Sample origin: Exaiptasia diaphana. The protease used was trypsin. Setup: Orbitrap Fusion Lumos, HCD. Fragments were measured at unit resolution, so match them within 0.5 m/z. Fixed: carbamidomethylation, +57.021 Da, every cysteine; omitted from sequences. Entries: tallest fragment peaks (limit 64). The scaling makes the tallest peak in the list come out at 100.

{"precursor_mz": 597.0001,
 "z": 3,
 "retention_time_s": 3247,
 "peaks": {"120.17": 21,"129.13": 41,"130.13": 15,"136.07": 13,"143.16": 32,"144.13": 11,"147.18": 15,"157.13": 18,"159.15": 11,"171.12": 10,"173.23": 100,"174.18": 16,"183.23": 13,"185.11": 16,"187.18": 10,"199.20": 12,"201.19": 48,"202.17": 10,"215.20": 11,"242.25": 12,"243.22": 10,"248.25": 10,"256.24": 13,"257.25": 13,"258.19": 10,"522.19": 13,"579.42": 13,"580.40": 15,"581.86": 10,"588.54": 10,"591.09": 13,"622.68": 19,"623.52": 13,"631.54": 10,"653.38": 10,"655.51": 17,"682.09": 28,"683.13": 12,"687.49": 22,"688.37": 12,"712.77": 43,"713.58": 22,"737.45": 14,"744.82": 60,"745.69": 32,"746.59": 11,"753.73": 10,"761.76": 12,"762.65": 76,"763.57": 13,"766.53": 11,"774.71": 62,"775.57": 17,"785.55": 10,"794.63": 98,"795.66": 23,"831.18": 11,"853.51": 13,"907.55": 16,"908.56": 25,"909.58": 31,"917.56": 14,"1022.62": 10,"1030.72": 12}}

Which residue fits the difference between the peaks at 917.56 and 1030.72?
The gap comes to 113.16. The residue that fits is leucine or isoleucine (L/I), residue mass 113.08.

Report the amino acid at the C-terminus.
Lysine, written K.

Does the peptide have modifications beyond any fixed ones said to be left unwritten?
Modifications to report: none.

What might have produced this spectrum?
GALGQGFQIAKEDLLTK [99%]

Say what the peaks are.
120.17: Imm-F, 129.13: b2 or y1-H2O, 147.18: y1, 242.25: b3, 248.25: y2, 591.09: parent-H2O 3+, 653.38: y11 2+, 682.09: y12 2+, 762.65: b15-H2O 2+, 774.71: y14 2+, 831.18: y15 2+, 917.56: y8, 1030.72: y9

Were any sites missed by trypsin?
Total missed: 1 (after K11).